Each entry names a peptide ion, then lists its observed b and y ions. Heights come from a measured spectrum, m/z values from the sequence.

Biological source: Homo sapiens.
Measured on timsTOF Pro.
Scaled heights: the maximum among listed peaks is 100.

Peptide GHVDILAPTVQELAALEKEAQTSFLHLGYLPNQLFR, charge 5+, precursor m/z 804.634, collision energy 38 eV
(294.16, 59) "b3"; (387.72, 6) "y6^2"; (409.18, 83) "b4"; (435.27, 65) "y3"; (522.27, 71) "b5";
(566.31, 100) "b11^2"; (630.83, 75) "b12^2"; (635.35, 43) "b6"; (677.37, 59) "y5"; (679.37, 72) "y11^2";
(706.39, 74) "b7"; (774.43, 21) "y6"; (852.96, 61) "y14^2"; (887.51, 18) "y7"; (904.49, 18) "b9";
(1003.04, 49) "y17^2"; (1003.56, 39) "b10"; (1043.56, 38) "b20^2"; (1050.57, 6) "y8"; (1067.56, 51) "y18^2";
(1107.59, 49) "b21^2"; (1107.59, 6) "y9"; (1131.62, 56) "b11"; (1196.13, 69) "y20^2"; (1220.68, 35) "y10";
(1252.67, 40) "y21^2"; (1260.66, 34) "b12"

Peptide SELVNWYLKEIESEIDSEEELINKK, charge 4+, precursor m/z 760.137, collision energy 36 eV
(217.08, 33) "b2"; (330.17, 28) "b3"; (372.73, 85) "y6^2"; (389.25, 53) "y3"; (429.23, 38) "b4";
(502.33, 21) "y4"; (545.29, 59) "y9^2"; (602.81, 92) "y10^2"; (723.87, 48) "y12^2"; (729.36, 43) "b6";
(744.46, 100) "y6"; (767.39, 55) "y13^2"; (831.91, 80) "y14^2"; (873.50, 33) "y7"; (952.97, 33) "y16^2";
(1002.55, 17) "y8"; (1017.02, 57) "y17^2"; (1073.56, 50) "y18^2"; (1089.58, 50) "y9"; (1155.09, 50) "y19^2";
(1204.61, 53) "y10"; (1248.13, 74) "y20^2"; (1262.64, 35) "b10"; (1317.69, 25) "y11"; (1325.14, 6) "b22^2"

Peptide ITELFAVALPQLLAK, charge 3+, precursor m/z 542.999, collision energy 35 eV
(331.23, 95) "y3"; (344.18, 90) "b3"; (444.32, 86) "y4"; (457.27, 42) "b4"; (572.38, 41) "y5";
(669.43, 71) "y6"; (675.37, 56) "b6"; (782.51, 100) "y7"; (853.55, 79) "y8"

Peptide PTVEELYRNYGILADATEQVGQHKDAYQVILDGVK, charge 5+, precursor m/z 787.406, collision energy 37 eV
(303.20, 100) "y3"; (644.40, 48) "y6"; (661.82, 34) "b11^2"; (674.88, 41) "y12^2"; (718.36, 77) "b12^2";
(743.41, 33) "y13^2"; (743.47, 63) "y7"; (774.91, 45) "b13^2"; (810.43, 56) "b14^2"; (835.95, 73) "y15^2";
(867.94, 81) "b15^2"; (871.52, 17) "y8"; (903.46, 78) "b16^2"; (949.51, 50) "y17^2"; (953.98, 7) "b17^2";
(1064.56, 82) "y19^2"; (1100.07, 75) "y20^2"; (1157.59, 44) "y21^2"; (1220.65, 62) "y11"; (1322.64, 35) "b11"

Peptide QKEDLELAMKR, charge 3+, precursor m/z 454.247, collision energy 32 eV
(434.25, 46) "y3"; (501.23, 34) "b4"; (505.29, 85) "y4"; (529.76, 6) "b9^2"; (618.38, 100) "y5";
(747.42, 28) "y6"; (975.53, 65) "y8"

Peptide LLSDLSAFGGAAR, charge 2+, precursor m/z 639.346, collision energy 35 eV
(227.18, 62) "b2"; (314.21, 57) "b3"; (374.21, 73) "y4"; (429.23, 36) "b4"; (431.24, 58) "y5";
(542.32, 68) "b5"; (578.30, 100) "y6"; (649.34, 85) "y7"; (700.39, 61) "b7"; (736.37, 64) "y8";
(849.46, 62) "y9"; (964.48, 75) "y10"; (1051.52, 70) "y11"

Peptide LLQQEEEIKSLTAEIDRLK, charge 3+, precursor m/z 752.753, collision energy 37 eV
(227.18, 81) "b2"; (355.23, 73) "b3"; (416.30, 100) "y3"; (556.30, 69) "b9^2"; (637.38, 78) "y11^2";
(644.41, 55) "y5"; (693.92, 70) "y12^2"; (742.40, 94) "b13^2"; (758.44, 51) "y13^2"; (773.45, 59) "y6";
(822.96, 56) "y14^2"; (844.49, 60) "y7"; (887.48, 54) "y15^2"; (945.54, 24) "y8"; (951.51, 69) "y16^2";
(1015.54, 64) "y17^2"; (1072.08, 82) "y18^2"

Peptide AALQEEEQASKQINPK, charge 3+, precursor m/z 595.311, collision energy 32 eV
(358.21, 41) "y3"; (407.74, 100) "y7^2"; (636.33, 75) "y11^2"; (700.85, 80) "y12^2"; (764.88, 92) "y13^2";
(814.48, 28) "y7"; (821.43, 88) "y14^2"; (885.52, 31) "y8"

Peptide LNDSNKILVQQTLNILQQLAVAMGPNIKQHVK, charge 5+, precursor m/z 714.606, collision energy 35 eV
(228.13, 11) "b2"; (343.16, 39) "b3"; (430.19, 28) "b4"; (482.29, 26) "y8^2"; (510.80, 40) "y9^2";
(511.30, 36) "y4"; (544.24, 36) "b5"; (563.32, 26) "b10^2"; (576.32, 100) "y10^2"; (611.84, 42) "y11^2";
(639.39, 32) "y5"; (661.37, 37) "y12^2"; (672.33, 4) "b6"; (677.87, 42) "b12^2"; (696.89, 40) "y13^2";
(734.41, 34) "b13^2"; (753.43, 36) "y14^2"; (785.42, 4) "b7"; (791.43, 44) "b14^2"; (817.46, 55) "y15^2";
(847.98, 39) "b15^2"; (898.50, 19) "b8"; (963.57, 33) "y8"; (997.57, 9) "b9"; (1020.59, 40) "y9";
(1051.60, 32) "y19^2"; (1125.63, 17) "b10"; (1151.64, 11) "y10"; (1222.67, 30) "y11"; (1253.68, 21) "b11";
(1321.74, 24) "y12"; (1354.73, 11) "b12"

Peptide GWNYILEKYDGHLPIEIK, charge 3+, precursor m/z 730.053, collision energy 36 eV
(244.11, 53) "b2"; (260.20, 73) "y2"; (358.15, 68) "b3"; (389.24, 64) "y3"; (453.77, 16) "y8^2";
(502.32, 64) "y4"; (521.21, 65) "b4"; (584.30, 75) "b9^2"; (599.38, 74) "y5"; (634.30, 69) "b5";
(656.87, 70) "y11^2"; (712.46, 47) "y6"; (721.39, 100) "y12^2"; (738.85, 60) "b12^2"; (777.93, 53) "y13^2";
(834.47, 62) "y14^2"; (849.52, 47) "y7"; (906.54, 17) "y8"; (916.00, 95) "y15^2"; (964.98, 73) "b16^2";
(973.03, 46) "y16^2"; (1021.57, 63) "y9"; (1184.63, 42) "y10"; (1282.61, 56) "b10"; (1339.63, 8) "b11";
(1441.77, 33) "y12"

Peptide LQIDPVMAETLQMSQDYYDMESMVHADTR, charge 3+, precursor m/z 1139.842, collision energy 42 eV
(242.15, 46) "b2"; (355.23, 46) "b3"; (462.23, 60) "y4"; (470.26, 100) "b4"; (588.76, 76) "y10^2";
(599.29, 40) "y5"; (646.27, 86) "y11^2"; (666.38, 58) "b6"; (797.42, 73) "b7"; (1474.63, 21) "y25^2";
(1532.15, 54) "y26^2"; (1588.69, 57) "y27^2"